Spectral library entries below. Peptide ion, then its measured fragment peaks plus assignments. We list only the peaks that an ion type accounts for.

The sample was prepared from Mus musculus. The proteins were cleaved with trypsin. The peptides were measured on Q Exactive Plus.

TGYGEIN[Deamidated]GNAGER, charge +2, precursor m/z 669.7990
102.055 <13>[Imm-E] 131.081 <40>[a_2+] 136.075 <999>[Imm-Y] 158.092 <19>[y_1-NH3+]
159.076 <104>[b_2+] 175.119 <116>[y_1+] 187.071 <53>[GE internal] 193.097 <53>[GY-CO internal]
215.139 <12>[EI-CO internal] 221.091 <100>[GY internal] 243.133 <13>[EI internal] 278.111 <14>[GYG internal]
294.146 <12>[a_3+] 300.155 <33>[GEI internal] 304.128 <40>[b_3-H2O+] 304.160 <12>[y_2+]
322.139 <91>[b_3+] 350.134 <127>[YGE internal] 361.147 <19>[b_4-H2O+] 361.186 <29>[y_3+]
379.161 <55>[b_4+] 407.155 <35>[GYGE internal] 416.204 <39>[y_8++] 432.221 <35>[y_4+]
480.211 <58>[a_5+] 490.192 <78>[b_5-H2O+] 508.202 <89>[b_5+] 529.238 <14>[y_5-NH3+]
546.262 <45>[y_5+] 603.283 <430>[y_6+] 660.793 <47>[precursor-H2O++] 700.297 <20>[y_7-H2O+]
701.285 <65>[y_7-NH3+] 718.310 <878>[y_7+] 814.374 <14>[y_8-NH3+] 831.394 <467>[y_8+]
942.434 <12>[y_9-H2O+] 960.439 <118>[y_9+] 999.445 <18>[y_10-H2O+] 1000.440 <33>[y_10-NH3+]
1017.458 <484>[y_10+]
How sure: 0.99